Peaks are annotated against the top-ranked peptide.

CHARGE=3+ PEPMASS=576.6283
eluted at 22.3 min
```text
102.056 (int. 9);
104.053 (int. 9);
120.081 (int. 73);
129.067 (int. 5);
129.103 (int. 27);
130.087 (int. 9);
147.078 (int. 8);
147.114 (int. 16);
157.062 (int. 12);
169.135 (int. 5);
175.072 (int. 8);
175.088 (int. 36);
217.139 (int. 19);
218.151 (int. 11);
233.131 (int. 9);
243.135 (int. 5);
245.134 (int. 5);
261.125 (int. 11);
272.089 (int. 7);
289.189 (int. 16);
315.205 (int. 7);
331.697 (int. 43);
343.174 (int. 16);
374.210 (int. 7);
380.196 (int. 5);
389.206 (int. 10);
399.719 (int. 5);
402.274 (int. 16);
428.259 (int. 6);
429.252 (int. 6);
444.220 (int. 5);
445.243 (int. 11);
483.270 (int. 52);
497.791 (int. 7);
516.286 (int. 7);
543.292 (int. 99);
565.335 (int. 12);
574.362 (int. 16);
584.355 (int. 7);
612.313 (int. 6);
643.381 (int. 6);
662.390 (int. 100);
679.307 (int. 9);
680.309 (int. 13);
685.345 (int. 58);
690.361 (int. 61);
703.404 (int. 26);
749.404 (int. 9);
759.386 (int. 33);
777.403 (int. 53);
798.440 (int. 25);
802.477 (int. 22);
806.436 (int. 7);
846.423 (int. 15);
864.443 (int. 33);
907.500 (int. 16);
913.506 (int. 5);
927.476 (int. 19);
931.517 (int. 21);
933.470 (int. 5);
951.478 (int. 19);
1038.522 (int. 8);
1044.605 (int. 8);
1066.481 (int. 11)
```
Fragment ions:
y1 +K	147.114
y2 +A	218.151
y3 +A	289.189
y4 +L	402.274
y5 +Y	565.335
y6 +P	662.390
y6 2+	331.697
y7 2+ +D	389.206
y8 +S	864.443
y9 +S	951.478
y10 +S	1038.522
b4	428.259
b5 +D	543.292
b6 +F	690.361
b7 +S	777.403
b10 +SSD	1066.481
y1-H2O	129.103
y1-NH3	130.087
y9-H2O	933.470
b7-H2O	759.386
b7-H2O 2+	380.196
b8-H2O	846.423
int SS-CO	147.078
int SS-H2O	157.062
int SS	175.072
int PY-CO	233.131
int PY	261.125
int PYL	374.210
int PYLA	445.243
int PYLAA	516.286
imm(F)	120.081
Peptide: ARVTDFSSSDPYLAAK (prob. 99%)
Formula: C76H118N20O26 | Monoisotopic mass: 1726.8526 Da | Share of listed intensity explained: 61% | Backbone bonds with an ion: 12 of 15 | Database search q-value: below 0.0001 | Protein: Lon protease (lon, A0A4P6HPL7) | Location: 126-141 | Precursor neutral mass: 1726.863 Da

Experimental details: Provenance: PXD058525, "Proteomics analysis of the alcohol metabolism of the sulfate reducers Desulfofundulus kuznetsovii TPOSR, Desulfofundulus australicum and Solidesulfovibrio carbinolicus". Sample conditions: material: cells; genotype: wild type; treatment: electron donor: ethanol; dose: 20 mM; medium: sulfate basal medium with cobalt and vitamin B12; time: mid-exponential phase. Enzymatic digestion was performed using trypsin. MS/MS on Orbitrap Exploris 480, fragmentation by HCD.